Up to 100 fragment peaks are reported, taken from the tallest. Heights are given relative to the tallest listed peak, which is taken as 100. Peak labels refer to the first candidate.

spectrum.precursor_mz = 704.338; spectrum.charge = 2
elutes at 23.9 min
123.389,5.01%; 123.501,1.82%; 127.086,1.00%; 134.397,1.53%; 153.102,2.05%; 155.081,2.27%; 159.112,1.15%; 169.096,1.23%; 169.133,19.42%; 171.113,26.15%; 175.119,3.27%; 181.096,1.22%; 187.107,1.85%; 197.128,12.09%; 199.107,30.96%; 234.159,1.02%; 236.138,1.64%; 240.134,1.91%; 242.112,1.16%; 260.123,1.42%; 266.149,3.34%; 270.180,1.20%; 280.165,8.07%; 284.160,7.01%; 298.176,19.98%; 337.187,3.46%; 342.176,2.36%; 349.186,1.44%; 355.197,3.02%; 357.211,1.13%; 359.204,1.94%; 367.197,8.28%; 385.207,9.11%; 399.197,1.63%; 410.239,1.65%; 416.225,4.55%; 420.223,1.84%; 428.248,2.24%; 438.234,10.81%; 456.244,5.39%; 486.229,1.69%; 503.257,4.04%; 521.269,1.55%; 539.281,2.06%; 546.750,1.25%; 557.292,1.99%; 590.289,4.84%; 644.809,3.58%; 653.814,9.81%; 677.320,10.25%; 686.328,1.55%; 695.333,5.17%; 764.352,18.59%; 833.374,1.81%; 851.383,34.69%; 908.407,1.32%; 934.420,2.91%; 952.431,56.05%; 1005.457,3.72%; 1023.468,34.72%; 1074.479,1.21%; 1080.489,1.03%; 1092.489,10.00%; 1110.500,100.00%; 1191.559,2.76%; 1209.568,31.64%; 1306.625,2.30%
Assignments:
  175.119 y1
  359.204 y3
  416.225 y4
  503.257 y5
  590.289 y6
  677.320 y7
  764.352 y8
  851.383 y9
  952.431 y10
  1023.468 y11
  1110.500 y12
  1209.568 y13
  1306.625 y14
  653.814 y14++
  199.107 b2
  298.176 b3
  385.207 b4
  456.244 b5
  557.292 b6
  342.176 y3-NH3
  399.197 y4-NH3
  486.229 y5-NH3
  833.374 y9-H2O
  934.420 y10-H2O
  1005.457 y11-H2O
  1092.489 y12-H2O
  546.750 y12-H2O++
  1191.559 y13-H2O
  644.809 y14-H2O++
  181.096 b2-H2O
  280.165 b3-H2O
  367.197 b4-H2O
  438.234 b5-H2O
  539.281 b6-H2O
  171.113 a2
  270.180 a3
  357.211 a4
  428.248 a5
  695.333 precursor-H2O++
  127.086 int(GP-CO)
  155.081 int(GP)
  159.112 int(VS-CO)
  169.096 int(VS-H2O)
  169.133 int(PV-CO)
  187.107 int(VS)
  197.128 int(PV)
  242.112 int(SGP)
  260.123 int(SAT)
  266.149 int(PVS-H2O)
  284.160 int(PVS)
  355.197 int(PVSA)
Peptide call: TPVSATSSSSSGPSR
Estimated confidence: very high, 99%
Also possible: none found
Modifications: none
Chemical formula: C55H94N18O25
Monoisotopic mass: 1406.6638 Da
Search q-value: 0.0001
Source protein: LysM domain-containing protein (AXG93_4448s1050, A0A176VD03)
Location: 832-846
Neutral mass: 1406.661 Da
Residues whose order the peaks leave open: P13-S14

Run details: In terms of species, the sample is from Marchantia polymorpha. Proteins were cut into peptides with trypsin. The spectra come from Orbitrap Exploris 480, and fragmentation was by HCD.